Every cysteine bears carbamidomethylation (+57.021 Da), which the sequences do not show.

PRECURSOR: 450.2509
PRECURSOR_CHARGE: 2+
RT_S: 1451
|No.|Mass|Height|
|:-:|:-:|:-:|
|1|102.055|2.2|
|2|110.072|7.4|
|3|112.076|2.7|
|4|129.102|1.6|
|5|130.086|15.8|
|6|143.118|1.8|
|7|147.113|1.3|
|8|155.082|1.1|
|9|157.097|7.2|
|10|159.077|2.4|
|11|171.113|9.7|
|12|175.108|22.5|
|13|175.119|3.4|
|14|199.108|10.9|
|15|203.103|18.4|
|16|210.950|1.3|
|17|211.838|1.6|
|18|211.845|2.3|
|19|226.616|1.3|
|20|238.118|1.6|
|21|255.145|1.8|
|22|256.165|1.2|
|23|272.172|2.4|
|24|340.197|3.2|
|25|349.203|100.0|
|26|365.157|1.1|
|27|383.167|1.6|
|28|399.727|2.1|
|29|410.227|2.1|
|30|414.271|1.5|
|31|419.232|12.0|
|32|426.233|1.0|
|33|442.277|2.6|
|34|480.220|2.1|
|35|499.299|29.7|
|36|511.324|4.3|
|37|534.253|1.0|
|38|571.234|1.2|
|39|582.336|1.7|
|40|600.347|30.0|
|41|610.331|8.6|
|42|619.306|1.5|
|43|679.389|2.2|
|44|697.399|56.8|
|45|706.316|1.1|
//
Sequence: TTPTGGLPR
How sure: 0.99
Other contenders: none
Elemental formula: C38H66N12O13
Calculated mass: 898.4872 Da
Precursor mass error: +0.0 ppm
Taxon: Homo sapiens
Residues the ladder does not order: G6-L7
Explained peaks: GL-CO internal 143.12, TG internal 159.08, GL internal 171.11, a2 175.11, y1 175.12, TP internal 199.11, b2 203.10, y2-NH3 255.15, y2 272.17, y7-H2O++ 340.20, y7++ 349.20, y8++ 399.73, PTGGL internal 426.23, y4 442.28, y5 499.30, y6-H2O 582.34, y6 600.35, y7-H2O 679.39, y7 697.40
Probable second peptide in the scan: AHSSPPEEPGPLK (3+), giving y1 147.11, b4 383.17, y4 414.27, b5 480.22, y5 511.32, b7 706.32

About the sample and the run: The sample analysed here came from Homo sapiens. The study maps SUMOylation sites across the human proteome with a K0-SUMO enrichment strategy and examines co-modification with phosphorylation. U2OS cells were analysed in four replicates under control conditions and, as indicated by the CI label, after inhibition of cyclin-dependent kinases. Each sample was measured unfractionated and as seven fractions. Conditions of this sample: strain: U2OS; material: cells; extract: SUMO-modified peptides enriched; method: Q Exactive HF, unfractionated; fraction: unfractionated. The protease here was trypsin. MS/MS fragmentation: HCD.